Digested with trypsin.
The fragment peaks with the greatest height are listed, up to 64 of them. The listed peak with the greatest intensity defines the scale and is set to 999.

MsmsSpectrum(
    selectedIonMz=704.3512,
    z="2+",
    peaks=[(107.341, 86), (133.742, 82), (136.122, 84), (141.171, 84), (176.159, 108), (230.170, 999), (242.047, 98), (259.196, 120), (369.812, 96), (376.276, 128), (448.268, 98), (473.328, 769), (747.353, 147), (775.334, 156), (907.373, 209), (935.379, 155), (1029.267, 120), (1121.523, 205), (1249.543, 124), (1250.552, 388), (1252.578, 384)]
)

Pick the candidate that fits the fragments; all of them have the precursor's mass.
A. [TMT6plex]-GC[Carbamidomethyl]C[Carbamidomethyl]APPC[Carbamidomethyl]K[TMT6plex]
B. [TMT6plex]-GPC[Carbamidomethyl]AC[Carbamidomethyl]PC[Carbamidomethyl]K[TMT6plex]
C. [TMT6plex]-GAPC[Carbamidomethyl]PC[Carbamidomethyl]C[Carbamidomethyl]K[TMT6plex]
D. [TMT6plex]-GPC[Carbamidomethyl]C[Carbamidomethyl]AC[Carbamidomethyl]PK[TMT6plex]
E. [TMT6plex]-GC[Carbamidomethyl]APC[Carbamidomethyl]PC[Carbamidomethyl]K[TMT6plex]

D

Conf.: 98%
Annotated peaks: 230.170 is cleaved tag, 259.196 is a_1, 376.276 is y_1, 473.328 is y_2, 747.353 is a_5, 775.334 is b_5, 935.379 is b_6, 1121.523 is y_7